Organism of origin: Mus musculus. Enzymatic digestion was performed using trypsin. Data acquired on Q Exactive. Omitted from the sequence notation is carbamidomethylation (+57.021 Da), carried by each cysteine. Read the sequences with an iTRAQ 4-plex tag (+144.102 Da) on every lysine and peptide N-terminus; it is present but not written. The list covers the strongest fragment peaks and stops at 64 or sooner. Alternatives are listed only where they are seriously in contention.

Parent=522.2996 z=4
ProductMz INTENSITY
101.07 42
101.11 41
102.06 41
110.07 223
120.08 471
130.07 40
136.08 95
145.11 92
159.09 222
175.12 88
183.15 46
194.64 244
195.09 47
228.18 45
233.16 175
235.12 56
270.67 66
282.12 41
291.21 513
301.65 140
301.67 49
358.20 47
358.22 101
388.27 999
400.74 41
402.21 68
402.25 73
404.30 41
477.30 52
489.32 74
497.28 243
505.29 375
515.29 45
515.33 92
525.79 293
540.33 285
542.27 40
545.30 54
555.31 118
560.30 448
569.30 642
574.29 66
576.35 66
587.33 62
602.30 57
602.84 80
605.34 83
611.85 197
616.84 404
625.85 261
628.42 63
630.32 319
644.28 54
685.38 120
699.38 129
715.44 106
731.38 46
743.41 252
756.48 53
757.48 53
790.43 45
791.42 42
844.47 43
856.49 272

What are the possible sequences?
GEALDLLHGSLFLSTPK
Assignment confidence: confident, 99%

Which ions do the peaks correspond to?
102.06 E immonium; 110.07 H immonium; 120.08 F immonium; 145.11 intact tag; 194.64 y2^2; 195.09 HG internal; 282.12 HGS internal; 291.21 y1; 388.27 y2; 402.21 b3; 489.32 y3; 497.28 b8^2; 515.29 b4; 525.79 b9^2; 560.30 b10-18^2; 569.30 b10^2; 576.35 y4; 616.84 b11-18^2; 625.85 b11^2; 630.32 b5; 699.38 b12^2; 743.41 b6; 790.43 b14-18^2; 856.49 b7

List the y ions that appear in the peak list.
y1, y2, y3 and y4.

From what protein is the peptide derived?
L-lactate dehydrogenase C chain (Ldhc, P00342), residues 60 to 76.